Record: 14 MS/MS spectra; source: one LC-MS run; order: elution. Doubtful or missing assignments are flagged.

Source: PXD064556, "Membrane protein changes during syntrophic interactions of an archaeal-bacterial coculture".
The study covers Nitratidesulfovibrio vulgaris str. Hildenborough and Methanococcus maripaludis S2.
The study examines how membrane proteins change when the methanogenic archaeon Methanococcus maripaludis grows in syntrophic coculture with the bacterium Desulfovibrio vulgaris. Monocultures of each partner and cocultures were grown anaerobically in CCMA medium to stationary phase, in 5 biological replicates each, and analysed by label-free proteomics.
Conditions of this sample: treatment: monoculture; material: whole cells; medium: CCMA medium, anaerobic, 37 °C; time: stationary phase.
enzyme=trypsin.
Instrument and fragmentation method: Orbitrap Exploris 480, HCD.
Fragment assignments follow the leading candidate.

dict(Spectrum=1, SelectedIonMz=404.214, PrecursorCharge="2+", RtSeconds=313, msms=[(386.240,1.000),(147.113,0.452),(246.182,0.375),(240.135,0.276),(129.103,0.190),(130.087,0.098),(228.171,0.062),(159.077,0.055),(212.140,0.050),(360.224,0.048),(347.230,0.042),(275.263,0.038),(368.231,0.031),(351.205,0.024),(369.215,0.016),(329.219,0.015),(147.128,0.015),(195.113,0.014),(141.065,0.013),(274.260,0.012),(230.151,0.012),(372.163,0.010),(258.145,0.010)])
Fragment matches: nothing assigned
Ranking: not identified

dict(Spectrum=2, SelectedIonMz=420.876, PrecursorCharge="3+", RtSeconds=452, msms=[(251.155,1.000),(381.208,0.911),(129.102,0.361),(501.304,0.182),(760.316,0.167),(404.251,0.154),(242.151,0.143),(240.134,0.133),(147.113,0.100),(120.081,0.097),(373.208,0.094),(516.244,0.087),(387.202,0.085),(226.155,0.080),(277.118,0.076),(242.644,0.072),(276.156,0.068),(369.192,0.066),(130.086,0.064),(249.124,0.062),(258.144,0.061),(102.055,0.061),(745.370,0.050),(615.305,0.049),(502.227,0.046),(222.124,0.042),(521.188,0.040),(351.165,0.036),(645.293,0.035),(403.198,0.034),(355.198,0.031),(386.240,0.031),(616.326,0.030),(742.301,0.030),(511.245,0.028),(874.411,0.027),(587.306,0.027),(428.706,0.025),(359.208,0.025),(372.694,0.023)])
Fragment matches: nothing assigned
Ranking: unassigned

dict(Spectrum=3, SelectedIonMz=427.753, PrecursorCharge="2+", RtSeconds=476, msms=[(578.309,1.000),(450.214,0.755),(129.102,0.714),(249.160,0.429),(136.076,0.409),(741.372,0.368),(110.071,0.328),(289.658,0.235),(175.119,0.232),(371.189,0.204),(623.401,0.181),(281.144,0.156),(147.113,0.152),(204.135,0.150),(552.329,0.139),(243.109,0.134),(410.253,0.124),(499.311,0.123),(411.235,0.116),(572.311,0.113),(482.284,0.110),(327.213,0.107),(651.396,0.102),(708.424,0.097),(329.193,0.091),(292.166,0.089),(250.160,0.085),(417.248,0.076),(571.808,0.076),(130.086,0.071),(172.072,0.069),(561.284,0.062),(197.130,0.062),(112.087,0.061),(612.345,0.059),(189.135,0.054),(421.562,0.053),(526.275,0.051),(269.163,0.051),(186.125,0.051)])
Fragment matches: nothing assigned
Ranking: not identified

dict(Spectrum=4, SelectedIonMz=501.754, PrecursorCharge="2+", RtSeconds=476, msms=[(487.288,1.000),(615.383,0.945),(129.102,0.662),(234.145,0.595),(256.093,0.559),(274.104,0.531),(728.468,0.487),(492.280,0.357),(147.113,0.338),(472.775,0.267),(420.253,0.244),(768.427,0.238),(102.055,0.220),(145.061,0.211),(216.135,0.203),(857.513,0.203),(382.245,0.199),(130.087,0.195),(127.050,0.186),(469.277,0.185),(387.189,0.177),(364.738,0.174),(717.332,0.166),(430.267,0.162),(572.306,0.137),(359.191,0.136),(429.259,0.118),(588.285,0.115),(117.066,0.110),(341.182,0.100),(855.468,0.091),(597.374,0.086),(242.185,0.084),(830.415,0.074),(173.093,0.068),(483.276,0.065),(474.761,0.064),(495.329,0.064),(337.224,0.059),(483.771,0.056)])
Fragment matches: 588.285 = y6, 717.332 = y7, 830.415 = y8, 173.093 = b2, 102.055 = Imm-E
Ranking:
1. TAIENAGGNR (70%)
Probable second peptide in the scan: GSEIKGPVSK/2 at m/z 501.29, with 145.061 = b2, 147.113 = y1, 234.145 = y2, 274.104 = b3, 387.189 = b4, 430.267 = y4, 487.288 = y5, 572.306 = b6, 615.383 = y6, 728.468 = y7, 768.427 = b8, 857.513 = y8

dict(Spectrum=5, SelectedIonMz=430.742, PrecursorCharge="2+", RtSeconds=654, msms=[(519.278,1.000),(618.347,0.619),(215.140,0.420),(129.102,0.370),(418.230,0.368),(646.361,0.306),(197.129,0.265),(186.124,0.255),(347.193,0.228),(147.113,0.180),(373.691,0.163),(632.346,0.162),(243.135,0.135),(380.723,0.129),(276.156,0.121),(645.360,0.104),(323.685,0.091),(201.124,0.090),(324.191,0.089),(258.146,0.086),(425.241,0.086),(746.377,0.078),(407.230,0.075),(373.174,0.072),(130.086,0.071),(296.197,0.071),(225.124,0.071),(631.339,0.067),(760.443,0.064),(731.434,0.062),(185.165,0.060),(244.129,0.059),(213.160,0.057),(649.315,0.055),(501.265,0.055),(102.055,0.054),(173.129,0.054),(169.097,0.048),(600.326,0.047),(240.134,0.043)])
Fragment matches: 147.113 = y1, 276.156 = y2, 347.193 = y3, 418.230 = y4, 519.278 = y5, 618.347 = y6, 731.434 = y7, 243.135 = b2, 129.102 = y1-18, 130.086 = y1-17, 258.146 = y2-18, 501.265 = y5-18, 225.124 = b2-18, 324.191 = b3-18, 425.241 = b4-18, 102.055 = a1, 215.140 = a2, 173.129 = internal-VT-28, 185.165 = internal-LV-28, 201.124 = internal-VT, 213.160 = internal-LV, 244.129 = internal-TAA, 373.174 = internal-TAAE
Ranking:
1. ELVTAAEK (99%)
Modifications: none | Elemental formula: C37H65N9O14

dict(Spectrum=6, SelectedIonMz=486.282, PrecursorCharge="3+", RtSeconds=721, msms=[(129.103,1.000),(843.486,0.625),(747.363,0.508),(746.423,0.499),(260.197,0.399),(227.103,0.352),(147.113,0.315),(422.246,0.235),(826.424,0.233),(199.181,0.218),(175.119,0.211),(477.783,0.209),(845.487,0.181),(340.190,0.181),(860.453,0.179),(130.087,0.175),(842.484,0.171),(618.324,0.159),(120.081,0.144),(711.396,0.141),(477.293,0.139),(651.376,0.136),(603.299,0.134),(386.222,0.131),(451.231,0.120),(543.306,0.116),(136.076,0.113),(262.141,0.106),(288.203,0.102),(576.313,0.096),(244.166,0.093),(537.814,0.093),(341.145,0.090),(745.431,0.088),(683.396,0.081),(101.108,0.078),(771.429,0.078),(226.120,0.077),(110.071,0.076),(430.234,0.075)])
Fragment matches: 147.113 = y1, 260.197 = y2, 244.166 = y4^2+, 129.103 = y1-18, 130.087 = y1-17, 226.120 = b2-17, 101.108 = a1
Ranking:
1. KNIGESVLENILK (30%)
2. KNIGESVLENLLK (30%)
3. KTSRYLDSVFLK (10%)

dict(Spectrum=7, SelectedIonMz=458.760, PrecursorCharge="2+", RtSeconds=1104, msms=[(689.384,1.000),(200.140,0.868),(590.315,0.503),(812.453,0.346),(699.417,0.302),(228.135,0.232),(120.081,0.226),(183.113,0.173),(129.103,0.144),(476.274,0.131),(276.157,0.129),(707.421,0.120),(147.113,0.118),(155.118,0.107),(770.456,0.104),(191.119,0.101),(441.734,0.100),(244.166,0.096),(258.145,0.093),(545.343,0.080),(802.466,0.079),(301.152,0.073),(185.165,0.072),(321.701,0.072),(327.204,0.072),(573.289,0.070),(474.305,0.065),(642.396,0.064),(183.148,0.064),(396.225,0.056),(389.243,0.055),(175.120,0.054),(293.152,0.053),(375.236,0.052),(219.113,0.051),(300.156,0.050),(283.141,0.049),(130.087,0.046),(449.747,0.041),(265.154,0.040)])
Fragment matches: 147.113 = y1, 276.157 = y2, 389.243 = y3, 476.274 = y4, 590.315 = y5, 689.384 = y6, 802.466 = y7, 228.135 = b2, 327.204 = b3, 129.103 = y1-18, 130.087 = y1-17, 258.145 = y2-18, 573.289 = y5-17, 200.140 = a2, 283.141 = internal-VNS-18, 301.152 = internal-VNS
Ranking:
1. NLVNSIEK (50%)
2. NIVNSIEK (50%)

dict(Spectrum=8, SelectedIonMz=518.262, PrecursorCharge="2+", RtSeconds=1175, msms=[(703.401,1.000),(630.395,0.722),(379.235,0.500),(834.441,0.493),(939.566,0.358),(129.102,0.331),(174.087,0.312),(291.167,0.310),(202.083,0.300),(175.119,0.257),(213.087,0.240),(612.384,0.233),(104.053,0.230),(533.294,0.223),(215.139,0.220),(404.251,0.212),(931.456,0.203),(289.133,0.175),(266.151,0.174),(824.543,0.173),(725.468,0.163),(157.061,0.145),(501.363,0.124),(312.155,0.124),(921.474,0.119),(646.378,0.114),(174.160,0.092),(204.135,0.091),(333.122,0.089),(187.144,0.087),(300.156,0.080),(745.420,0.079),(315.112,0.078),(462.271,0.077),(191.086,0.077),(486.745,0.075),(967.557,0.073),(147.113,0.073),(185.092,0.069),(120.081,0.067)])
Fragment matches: nothing assigned
Ranking: no peptide assigned

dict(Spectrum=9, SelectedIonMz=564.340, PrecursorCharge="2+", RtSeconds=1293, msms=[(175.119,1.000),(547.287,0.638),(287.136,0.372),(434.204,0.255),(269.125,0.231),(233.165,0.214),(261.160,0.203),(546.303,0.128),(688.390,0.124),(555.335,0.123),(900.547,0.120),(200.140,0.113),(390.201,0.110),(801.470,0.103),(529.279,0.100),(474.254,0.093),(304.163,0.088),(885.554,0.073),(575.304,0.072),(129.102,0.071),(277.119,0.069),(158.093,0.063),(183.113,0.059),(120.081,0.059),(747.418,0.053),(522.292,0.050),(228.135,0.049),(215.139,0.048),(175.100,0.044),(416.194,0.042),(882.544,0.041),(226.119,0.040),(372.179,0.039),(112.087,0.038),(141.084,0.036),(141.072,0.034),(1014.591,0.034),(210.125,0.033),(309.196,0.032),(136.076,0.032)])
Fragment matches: 474.254 = y4, 575.304 = y5, 688.390 = y6, 801.470 = y7, 900.547 = y8, 228.135 = b2, 129.102 = y1-18, 882.544 = y8-18, 210.125 = b2-18, 309.196 = b3-18, 200.140 = a2, 555.335 = parent-18^2+
Ranking:
1. QVVILTPTEK (90%)
Modifications: none | Elemental formula: C51H90N12O16

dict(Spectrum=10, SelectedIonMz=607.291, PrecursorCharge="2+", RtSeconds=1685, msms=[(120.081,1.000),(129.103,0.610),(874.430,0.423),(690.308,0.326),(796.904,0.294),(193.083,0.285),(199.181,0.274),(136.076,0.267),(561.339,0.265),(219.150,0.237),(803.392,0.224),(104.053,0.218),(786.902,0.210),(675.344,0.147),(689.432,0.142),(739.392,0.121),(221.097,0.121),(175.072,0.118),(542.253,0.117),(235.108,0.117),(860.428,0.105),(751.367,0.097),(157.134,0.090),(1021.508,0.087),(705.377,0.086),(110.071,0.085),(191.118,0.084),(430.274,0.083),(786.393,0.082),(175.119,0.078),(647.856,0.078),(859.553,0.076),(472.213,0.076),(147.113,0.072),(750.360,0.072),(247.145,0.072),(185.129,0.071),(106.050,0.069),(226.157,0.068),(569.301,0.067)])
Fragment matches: nothing assigned
Ranking: not identified

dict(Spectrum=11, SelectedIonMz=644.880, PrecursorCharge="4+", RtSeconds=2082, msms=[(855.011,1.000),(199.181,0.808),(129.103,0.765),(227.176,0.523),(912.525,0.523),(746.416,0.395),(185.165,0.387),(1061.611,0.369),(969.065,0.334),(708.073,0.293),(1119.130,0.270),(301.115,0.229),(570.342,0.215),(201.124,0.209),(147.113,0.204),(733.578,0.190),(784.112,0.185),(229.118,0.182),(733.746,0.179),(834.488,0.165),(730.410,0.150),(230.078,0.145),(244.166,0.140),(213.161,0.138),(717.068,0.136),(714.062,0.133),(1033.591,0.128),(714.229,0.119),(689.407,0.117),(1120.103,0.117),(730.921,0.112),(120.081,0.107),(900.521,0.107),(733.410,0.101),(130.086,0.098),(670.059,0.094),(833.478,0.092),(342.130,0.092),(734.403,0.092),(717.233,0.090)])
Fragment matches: 147.113 = y1, 855.011 = y14^2+, 570.342 = y14^3+, 912.525 = y15^2+, 969.065 = y16^2+, 670.059 = y17^3+, 1061.611 = y19^2+, 708.073 = y19^3+, 1119.130 = y20^2+, 746.416 = y20^3+, 784.112 = y21^3+, 227.176 = b2, 129.103 = y1-18, 130.086 = y1-17, 199.181 = a2, 185.165 = internal-IV-28, 201.124 = internal-LD-28, 213.161 = internal-IV, 229.118 = internal-LD, 230.078 = internal-DGG, 301.115 = internal-DGGA
Ranking:
1. LLLDGGAIDPQLIVRLRKEAEEK (90%)
Modifications: none | Elemental formula: C114H198N32O35

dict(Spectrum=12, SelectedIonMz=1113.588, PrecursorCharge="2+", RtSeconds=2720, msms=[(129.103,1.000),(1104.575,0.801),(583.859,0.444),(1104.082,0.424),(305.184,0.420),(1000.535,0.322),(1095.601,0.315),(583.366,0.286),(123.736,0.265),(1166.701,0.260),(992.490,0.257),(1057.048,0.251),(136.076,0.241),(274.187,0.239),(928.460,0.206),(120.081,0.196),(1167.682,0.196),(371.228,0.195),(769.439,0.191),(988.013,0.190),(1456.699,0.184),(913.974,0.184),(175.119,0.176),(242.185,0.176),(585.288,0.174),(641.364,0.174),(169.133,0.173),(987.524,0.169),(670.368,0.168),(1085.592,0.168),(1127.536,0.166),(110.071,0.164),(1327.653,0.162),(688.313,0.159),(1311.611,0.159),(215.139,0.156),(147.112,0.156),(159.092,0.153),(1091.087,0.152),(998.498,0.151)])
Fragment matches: nothing assigned
Ranking: unknown

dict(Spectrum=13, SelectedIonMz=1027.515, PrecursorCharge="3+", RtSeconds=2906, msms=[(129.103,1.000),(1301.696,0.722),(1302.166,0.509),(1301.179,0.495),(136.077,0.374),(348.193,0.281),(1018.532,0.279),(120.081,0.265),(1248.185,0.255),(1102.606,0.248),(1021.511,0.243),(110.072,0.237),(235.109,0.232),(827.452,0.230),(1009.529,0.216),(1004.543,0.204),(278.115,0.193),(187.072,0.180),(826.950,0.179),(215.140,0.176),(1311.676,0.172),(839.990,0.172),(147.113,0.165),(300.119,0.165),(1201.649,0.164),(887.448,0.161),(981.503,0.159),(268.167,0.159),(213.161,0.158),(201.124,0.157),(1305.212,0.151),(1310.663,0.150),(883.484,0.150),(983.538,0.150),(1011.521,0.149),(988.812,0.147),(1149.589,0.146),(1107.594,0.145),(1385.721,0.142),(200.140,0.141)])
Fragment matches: nothing assigned
Ranking: no peptide assigned

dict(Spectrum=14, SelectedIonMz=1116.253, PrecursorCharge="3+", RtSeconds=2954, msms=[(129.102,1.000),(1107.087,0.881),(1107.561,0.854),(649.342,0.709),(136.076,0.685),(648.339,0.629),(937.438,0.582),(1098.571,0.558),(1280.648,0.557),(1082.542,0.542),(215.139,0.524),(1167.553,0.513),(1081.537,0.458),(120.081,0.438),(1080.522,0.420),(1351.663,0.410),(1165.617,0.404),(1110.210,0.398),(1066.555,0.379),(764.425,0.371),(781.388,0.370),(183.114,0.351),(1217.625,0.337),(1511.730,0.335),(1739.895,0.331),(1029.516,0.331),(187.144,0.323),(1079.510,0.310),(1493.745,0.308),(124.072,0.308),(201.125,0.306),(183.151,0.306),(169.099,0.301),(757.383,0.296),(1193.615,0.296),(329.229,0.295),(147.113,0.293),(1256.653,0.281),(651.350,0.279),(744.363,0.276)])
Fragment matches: nothing assigned
Ranking: unknown